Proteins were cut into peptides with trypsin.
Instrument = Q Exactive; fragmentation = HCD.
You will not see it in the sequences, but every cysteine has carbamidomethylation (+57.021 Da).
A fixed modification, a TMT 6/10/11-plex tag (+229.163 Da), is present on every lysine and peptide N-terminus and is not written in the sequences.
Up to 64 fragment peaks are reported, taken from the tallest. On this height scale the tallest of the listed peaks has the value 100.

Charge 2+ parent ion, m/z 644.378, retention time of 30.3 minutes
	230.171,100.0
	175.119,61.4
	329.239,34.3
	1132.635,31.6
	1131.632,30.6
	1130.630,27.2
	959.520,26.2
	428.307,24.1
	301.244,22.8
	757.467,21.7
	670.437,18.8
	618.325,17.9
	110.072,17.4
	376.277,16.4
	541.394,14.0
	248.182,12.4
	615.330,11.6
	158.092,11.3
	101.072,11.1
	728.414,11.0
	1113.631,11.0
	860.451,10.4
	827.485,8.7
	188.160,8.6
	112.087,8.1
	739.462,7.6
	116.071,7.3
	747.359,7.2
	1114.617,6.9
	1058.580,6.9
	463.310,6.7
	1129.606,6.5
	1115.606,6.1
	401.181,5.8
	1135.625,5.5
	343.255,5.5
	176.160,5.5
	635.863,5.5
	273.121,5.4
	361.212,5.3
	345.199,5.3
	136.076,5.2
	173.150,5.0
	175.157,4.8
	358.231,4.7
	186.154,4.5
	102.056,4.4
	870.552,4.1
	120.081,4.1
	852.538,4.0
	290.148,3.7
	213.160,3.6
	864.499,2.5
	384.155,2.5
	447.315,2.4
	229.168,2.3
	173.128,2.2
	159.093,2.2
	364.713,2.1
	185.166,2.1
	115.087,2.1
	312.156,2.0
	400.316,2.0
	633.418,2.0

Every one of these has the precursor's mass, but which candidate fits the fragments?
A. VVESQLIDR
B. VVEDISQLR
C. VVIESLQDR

C

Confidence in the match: very strong, 99%
Explained peaks: 101.07 imm Q; 102.06 imm E; 112.09 imm R-NH3; 158.09 y1-NH3; 175.12 y1; 185.17 internal-VI-CO; 213.16 internal-VI; 230.17 tag ion; 273.12 y2-NH3; 290.15 y2; 301.24 a1; 329.24 b1; 400.32 a2; 401.18 y3-NH3; 428.31 b2; 541.39 b3; 618.33 y5; 635.86 p-NH3 2+; 670.44 b4; 739.46 b5-H2O; 747.36 y6; 757.47 b5; 852.54 b6-H2O; 860.45 y7; 870.55 b6; 959.52 y8; 1113.63 b8